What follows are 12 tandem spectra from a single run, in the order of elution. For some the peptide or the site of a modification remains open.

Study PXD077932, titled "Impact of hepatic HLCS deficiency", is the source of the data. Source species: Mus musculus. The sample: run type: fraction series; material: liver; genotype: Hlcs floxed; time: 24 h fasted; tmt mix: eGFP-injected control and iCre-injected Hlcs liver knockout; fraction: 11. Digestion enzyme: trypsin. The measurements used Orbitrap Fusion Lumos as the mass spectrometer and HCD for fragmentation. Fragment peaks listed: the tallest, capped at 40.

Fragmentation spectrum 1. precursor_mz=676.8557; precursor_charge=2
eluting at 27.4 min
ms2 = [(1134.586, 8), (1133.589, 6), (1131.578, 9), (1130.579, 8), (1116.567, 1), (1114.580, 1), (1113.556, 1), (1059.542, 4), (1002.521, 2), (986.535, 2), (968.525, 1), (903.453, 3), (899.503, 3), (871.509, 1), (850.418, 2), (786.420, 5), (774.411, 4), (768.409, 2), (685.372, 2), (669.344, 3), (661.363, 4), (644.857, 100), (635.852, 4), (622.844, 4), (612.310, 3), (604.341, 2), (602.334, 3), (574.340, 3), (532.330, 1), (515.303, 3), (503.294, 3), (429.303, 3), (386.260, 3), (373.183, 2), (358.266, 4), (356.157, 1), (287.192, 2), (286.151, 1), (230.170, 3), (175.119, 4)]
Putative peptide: [+229.1629]-GVESM[+15.9949]TLSQR
Probability correct: 90%
Not ruled out: nothing close
Molecular formula: C52[13C]4H98N15[15N]O20S; Intensity explained: 70%; Backbone bonds with an ion: 7 of 9; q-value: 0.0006
Fragment ions: prec-CH4SO++ (644.857) | b6-CH4SO (786.420) | a2 (358.266) | y7-CH4SO (774.411) | y1 (175.119) | b3 (515.303) | b7-CH4SO (899.503) | a4 (574.340) | y8-CH4SO (903.453) | y4 (503.294) | tag ion (230.170) | b4 (602.334) | b2 (386.260) | b8-CH4SO (986.535) | b5-CH4SO (685.372) | b1 (287.192) | y3-NH3 (373.183) | y9-CH4SO (1002.521) | b6 (850.418) | y5 (604.341) | y2-NH3 (286.151)

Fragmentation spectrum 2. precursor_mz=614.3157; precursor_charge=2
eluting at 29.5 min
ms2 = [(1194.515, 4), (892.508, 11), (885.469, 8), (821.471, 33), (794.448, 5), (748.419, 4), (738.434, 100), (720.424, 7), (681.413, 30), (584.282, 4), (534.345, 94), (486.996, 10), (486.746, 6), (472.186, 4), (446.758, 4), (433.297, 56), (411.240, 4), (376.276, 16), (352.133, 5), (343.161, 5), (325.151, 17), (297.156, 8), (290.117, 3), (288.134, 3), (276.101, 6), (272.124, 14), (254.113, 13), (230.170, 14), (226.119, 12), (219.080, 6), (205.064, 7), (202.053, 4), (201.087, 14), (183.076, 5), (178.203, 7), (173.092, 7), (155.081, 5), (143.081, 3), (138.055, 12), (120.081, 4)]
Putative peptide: EAAAM[+15.9949]GFTGK[+229.1629]
Probability correct: 99%
Not ruled out: nothing close
Molecular formula: C50[13C]4H87N12[15N]O17S; Intensity explained: 84%; Backbone bonds with an ion: 8 of 9; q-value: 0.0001
Fragment ions: y5 (738.434) | y3 (534.345) | y2 (433.297) | y6-CH4SO (821.471) | y4 (681.413) | b4-H2O (325.151) | y1 (376.276) | b3 (272.124) | b2 (201.087) | tag ion (230.170) | b3-H2O (254.113) | y7-CH4SO (892.508) | y6 (885.469) | int(M[+15.9949]G) (205.064) | a2 (173.092) | y5-H2O (720.424) | int(AM[+15.9949]G) (276.101) | int(AM[+15.9949]) (219.080) | b4 (343.161) | int(M[+15.9949]GF) (352.133) | b2-H2O (183.076) | imm F (120.081) | b5-H2O (472.186) | int(AAM[+15.9949]) (290.117) | int(AA) (143.081)

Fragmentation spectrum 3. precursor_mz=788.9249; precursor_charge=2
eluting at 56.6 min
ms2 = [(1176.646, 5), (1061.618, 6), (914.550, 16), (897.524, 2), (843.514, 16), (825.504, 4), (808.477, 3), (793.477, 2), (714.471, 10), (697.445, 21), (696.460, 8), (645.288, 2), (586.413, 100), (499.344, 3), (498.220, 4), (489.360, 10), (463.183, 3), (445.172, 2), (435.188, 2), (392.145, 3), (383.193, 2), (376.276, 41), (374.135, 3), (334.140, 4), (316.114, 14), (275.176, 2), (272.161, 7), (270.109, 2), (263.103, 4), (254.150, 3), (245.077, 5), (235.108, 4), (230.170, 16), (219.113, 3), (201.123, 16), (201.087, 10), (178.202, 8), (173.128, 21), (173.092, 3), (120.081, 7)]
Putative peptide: SLAEDFAEQPIK[+229.1629]
Probability correct: 99%
Not ruled out: nothing close
Molecular formula: C68[13C]4H114N15[15N]O23; Intensity explained: 94%; Backbone bonds with an ion: 10 of 11; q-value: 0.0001
Fragment ions: y3 (586.413) | y1 (376.276) | y4-NH3 (697.445) | a2 (173.128) | y5 (843.514) | tag ion (230.170) | y6 (914.550) | b2 (201.123) | int(AED) (316.114) | int(AE) (201.087) | y4 (714.471) | y2 (489.360) | y4-H2O (696.460) | b3 (272.161) | imm F (120.081) | y7 (1061.618) | int(ED) (245.077) | y8 (1176.646) | b5-H2O (498.220) | y5-H2O (825.504) | int(DF) (263.103) | int(DFA) (334.140) | int(DF-CO) (235.108) | b3-H2O (254.150) | int(EDF-H2O) (374.135) | int(AEDF) (463.183) | int(AE-CO) (173.092) | int(EDF) (392.145) | int(FA) (219.113) | b4-H2O (383.193) | y6-NH3 (897.524) | b6-H2O (645.288)

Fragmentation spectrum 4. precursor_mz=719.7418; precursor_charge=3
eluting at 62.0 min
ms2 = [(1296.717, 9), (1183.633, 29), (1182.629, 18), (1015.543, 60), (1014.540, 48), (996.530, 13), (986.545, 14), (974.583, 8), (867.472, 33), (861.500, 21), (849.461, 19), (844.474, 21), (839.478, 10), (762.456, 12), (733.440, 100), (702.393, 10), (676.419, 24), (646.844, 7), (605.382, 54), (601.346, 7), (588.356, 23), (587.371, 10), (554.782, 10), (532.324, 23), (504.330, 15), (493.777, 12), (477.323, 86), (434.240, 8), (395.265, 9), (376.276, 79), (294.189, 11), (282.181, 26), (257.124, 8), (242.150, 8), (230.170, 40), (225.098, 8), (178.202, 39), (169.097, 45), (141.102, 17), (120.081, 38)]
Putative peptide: [+229.1629]-RAN[+0.9840]NTTYGLAAGLFTK[+229.1629]
Probability correct: 30%
Not ruled out: [+229.1629]-RANN[+0.9840]TTYGLAAGLFTK[+229.1629] [20%]
Fragment ions for the leading candidate: y2 (477.323) | y1 (376.276) | tag ion (230.170) | imm F (120.081) | b8++ (554.782) | int(GLA) (242.150) | b10++ (646.844)

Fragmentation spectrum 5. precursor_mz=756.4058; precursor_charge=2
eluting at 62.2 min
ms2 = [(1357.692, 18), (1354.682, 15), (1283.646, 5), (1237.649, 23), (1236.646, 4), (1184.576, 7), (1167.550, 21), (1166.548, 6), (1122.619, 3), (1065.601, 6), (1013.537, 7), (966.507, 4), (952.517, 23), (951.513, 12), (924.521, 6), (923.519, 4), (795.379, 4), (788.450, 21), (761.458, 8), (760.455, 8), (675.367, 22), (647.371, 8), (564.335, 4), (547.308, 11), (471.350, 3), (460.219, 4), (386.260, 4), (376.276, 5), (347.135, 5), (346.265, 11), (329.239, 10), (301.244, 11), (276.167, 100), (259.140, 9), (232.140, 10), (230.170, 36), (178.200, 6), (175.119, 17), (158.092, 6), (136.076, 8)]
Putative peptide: [+229.1629]-VW[+31.9898]QLYIGDTR
Probability correct: 90%
Not ruled out: nothing close
Molecular formula: C66[13C]4H107N16[15N]O20; Intensity explained: 61%; Backbone bonds with an ion: 7 of 9; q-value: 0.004
Fragment ions: y2 (276.167) | tag ion (230.170) | b3 (675.367) | b4 (788.450) | y1 (175.119) | b5 (951.513) | b2 (547.308) | a1 (301.244) | b1 (329.239) | y2-NH3 (259.140) | imm Y (136.076) | a4 (760.455) | a3 (647.371) | y1-NH3 (158.092) | y9-NH3 (1166.548) | int(W[+31.9898]Q) (347.135) | b8 (1236.646) | a5 (923.519) | int(W[+31.9898]QL) (460.219)

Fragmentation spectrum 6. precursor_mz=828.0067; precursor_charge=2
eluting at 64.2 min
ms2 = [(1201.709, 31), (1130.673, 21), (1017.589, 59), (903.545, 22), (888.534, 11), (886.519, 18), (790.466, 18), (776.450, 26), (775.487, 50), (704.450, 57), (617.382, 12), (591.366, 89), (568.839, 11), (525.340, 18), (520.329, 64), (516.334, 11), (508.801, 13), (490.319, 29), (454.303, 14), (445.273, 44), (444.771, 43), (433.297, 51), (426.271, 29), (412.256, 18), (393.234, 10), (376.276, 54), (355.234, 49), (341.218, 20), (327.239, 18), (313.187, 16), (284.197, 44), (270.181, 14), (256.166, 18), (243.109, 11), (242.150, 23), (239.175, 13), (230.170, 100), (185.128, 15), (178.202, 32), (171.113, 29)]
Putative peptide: VAIAVAINQAIASGK[+229.1629]
Probability correct: 99%
Not ruled out: nothing close
Molecular formula: C71[13C]4H132N19[15N]O21; Intensity explained: 71%; Backbone bonds with an ion: 13 of 14; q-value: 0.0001
Fragment ions: tag ion (230.170) | y4 (591.366) | y3 (520.329) | y8 (1017.589) | y5 (704.450) | y1 (376.276) | y2 (433.297) | y6 (775.487) | b4 (355.234) | b3 (284.197) | y10 (1201.709) | b2 (171.113) | int(AVA) (242.150) | y7 (903.545) | y9 (1130.673) | y7-NH3 (886.519) | a4 (327.239) | b6 (525.340) | int(AIA) (256.166) | int(QAI) (313.187) | int(AI) (185.128) | b5 (454.303) | int(NQ) (243.109)

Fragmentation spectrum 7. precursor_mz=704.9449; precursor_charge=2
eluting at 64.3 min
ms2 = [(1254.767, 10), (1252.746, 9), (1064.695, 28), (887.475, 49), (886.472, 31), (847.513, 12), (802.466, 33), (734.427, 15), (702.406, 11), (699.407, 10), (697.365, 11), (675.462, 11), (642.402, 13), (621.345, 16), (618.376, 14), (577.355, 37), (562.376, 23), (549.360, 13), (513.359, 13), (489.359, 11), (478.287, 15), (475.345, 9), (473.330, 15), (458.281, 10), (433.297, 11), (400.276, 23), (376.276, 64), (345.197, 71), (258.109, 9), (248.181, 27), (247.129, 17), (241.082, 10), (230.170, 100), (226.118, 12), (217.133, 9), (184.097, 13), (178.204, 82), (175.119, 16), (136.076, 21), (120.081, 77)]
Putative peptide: [+229.1629]-N[+0.9840]LYIISVK[+229.1629]
Probability correct: 99%
Not ruled out: nothing close
Molecular formula: C61[13C]8H115N11[15N]2O17; Intensity explained: 39%; Backbone bonds with an ion: 7 of 7; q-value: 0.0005
Fragment ions: tag ion (230.170) | b1 (345.197) | y1 (376.276) | y7 (1064.695) | y3 (562.376) | imm Y (136.076) | b3 (621.345) | b4 (734.427) | b5 (847.513) | y4 (675.462) | b2 (458.281) | y2 (475.345)

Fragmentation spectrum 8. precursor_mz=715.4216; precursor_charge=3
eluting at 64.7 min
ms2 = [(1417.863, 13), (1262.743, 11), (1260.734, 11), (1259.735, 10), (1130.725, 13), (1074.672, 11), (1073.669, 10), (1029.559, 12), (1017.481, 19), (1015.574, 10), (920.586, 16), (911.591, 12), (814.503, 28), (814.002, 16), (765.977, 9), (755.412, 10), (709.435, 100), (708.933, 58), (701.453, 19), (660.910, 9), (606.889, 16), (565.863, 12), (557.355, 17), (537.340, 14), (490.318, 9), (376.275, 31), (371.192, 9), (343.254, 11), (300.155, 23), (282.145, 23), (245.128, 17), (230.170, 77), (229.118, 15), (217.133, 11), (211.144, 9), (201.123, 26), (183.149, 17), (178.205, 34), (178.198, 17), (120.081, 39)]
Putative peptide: EVAAFPLPFVK[+229.1629]PENK[+229.1629]
Probability correct: 99%
Not ruled out: nothing close
Molecular formula: C97[13C]8H164N20[15N]2O25; Intensity explained: 51%; Backbone bonds with an ion: 8 of 14; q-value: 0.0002
Fragment ions: tag ion (230.170) | y8++ (708.933) | imm F (120.081) | y1 (376.275) | y10++ 13C (814.503) | a2 (201.123) | b3 (300.155) | b3-H2O (282.145) | int(PFVK[+229.1629]) (701.453) | y10++ (814.002) | b2 (229.118) | y5++ (537.340) | int(PLPFVK[+229.1629]) (911.591) | y5 13C (1074.672) | y5 (1073.669) | b4 (371.192) | y2 (490.318)

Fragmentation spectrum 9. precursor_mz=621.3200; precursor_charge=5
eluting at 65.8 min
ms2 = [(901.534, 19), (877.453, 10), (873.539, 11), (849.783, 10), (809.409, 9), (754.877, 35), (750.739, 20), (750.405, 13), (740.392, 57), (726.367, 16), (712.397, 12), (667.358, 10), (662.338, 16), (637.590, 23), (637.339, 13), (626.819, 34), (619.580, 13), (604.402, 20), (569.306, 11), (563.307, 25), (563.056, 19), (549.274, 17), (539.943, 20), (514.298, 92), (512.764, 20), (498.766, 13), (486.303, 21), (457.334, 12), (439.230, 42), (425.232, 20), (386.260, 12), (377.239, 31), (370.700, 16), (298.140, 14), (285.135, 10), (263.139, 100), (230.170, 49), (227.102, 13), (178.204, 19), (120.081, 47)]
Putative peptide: [+229.1629]-FHPEHFLDAQGHFVK[+229.1629]PEAFM[+15.9949]PF
Probability correct: 95%
Not ruled out: nothing close
Molecular formula: C143[13C]8H210N32[15N]2O35S; Intensity explained: 76%; Backbone bonds with an ion: 13 of 21; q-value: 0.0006
Fragment ions: y2 (263.139) | b2 (514.298) | b4 (740.392) | tag ion (230.170) | imm F (120.081) | b5++ (439.230) | b11++ (754.877) | b8++ (626.819) | b1 (377.239) | a2 (486.303) | b15+++ 13C (750.739) | b6++ (512.764) | int(FVK[+229.1629]) (604.402) | b12+++ (549.274) | b10++ (726.367) | b9++ (662.338) | b4++ (370.700) | int(PEA) (298.140) | int(PE) (227.102) | b15+++ (750.405) | int(VK[+229.1629]) (457.334) | a4 (712.397) | b7++ (569.306) | int(HF) (285.135) | b5 (877.453)

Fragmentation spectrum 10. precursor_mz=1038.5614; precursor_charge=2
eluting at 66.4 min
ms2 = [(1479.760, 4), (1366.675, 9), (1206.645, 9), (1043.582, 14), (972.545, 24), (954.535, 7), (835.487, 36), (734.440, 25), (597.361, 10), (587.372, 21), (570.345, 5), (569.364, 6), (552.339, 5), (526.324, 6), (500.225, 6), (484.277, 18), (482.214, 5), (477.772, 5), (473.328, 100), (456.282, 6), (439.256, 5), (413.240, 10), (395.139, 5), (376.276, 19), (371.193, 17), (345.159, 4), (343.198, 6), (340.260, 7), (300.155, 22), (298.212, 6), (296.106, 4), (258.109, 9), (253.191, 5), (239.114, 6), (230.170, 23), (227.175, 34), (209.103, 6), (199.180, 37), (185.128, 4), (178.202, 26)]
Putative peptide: LILADALC[+57.0215]YAHTFNPK[+229.1629]
Probability correct: 99%
Not ruled out: nothing close
Molecular formula: C93[13C]4H151N22[15N]O25S; Intensity explained: 85%; Backbone bonds with an ion: 13 of 15; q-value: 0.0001
Fragment ions: y2 (473.328) | a2 (199.180) | y5 (835.487) | b2 (227.175) | y4 (734.440) | y6 (972.545) | tag ion (230.170) | int(LAD) (300.155) | y3 (587.372) | y1 (376.276) | int(LADA) (371.193) | y7 (1043.582) | b6 (597.361) | int(ILAD) (413.240) | y8 (1206.645) | y9 (1366.675) | int(ADA) (258.109) | b3 (340.260) | y6-H2O (954.535) | int(HT) (239.114) | y3-H2O (569.364) | int(AH) (209.103) | b5 (526.324) | int(ILA) (298.212) | int(HTFN) (500.225) | int(C[+57.0215]YA) (395.139) | y3-NH3 (570.345) | int(ALC[+57.0215]) (345.159) | int(LA) (185.128) | y10 (1479.760)

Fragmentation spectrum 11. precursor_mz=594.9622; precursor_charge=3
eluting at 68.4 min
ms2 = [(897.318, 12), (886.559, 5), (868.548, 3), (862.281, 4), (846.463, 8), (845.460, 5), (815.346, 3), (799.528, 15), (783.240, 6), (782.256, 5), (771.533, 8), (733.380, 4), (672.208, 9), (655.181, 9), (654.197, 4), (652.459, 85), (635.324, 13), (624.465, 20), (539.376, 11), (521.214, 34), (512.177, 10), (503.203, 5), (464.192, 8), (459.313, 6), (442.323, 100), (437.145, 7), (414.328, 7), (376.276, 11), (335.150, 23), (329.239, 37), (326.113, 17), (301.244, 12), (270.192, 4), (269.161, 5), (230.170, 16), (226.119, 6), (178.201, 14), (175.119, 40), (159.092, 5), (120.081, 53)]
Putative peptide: [+229.1629]-VIPLFSPQC[+47.9847]GEC[+57.0215]R
Probability correct: 90%
Not ruled out: nothing close
Molecular formula: C73[13C]4H124N19[15N]O24S2; Intensity explained: 82%; Backbone bonds with an ion: 11 of 12
Fragment ions: b2 (442.323) | b4 (652.459) | imm F (120.081) | y1 (175.119) | b1 (329.239) | y4 (521.214) | y2 (335.150) | a4 (624.465) | tag ion (230.170) | b5 (799.528) | y7 (897.318) | a1 (301.244) | b3 (539.376) | y5 (672.208) | y5-NH3 (655.181) | y3 (464.192) | a5 (771.533) | a2 (414.328) | int(PQ) (226.119) | y6-NH3 (783.240) | b6 (886.559) | y6-H2O (782.256) | y4-H2O (503.203) | y5-H2O (654.197) | b6-H2O (868.548)

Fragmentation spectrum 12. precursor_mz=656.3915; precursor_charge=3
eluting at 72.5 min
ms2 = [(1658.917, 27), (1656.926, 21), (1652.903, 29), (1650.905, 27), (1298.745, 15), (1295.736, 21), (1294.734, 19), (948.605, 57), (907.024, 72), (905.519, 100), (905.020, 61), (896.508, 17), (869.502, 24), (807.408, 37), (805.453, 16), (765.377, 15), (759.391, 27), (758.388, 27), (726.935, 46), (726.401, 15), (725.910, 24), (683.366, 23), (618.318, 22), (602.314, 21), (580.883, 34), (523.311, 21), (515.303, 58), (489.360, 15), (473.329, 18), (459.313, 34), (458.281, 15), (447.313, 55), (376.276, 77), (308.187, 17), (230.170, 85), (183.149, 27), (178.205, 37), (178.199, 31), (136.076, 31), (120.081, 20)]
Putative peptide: unassigned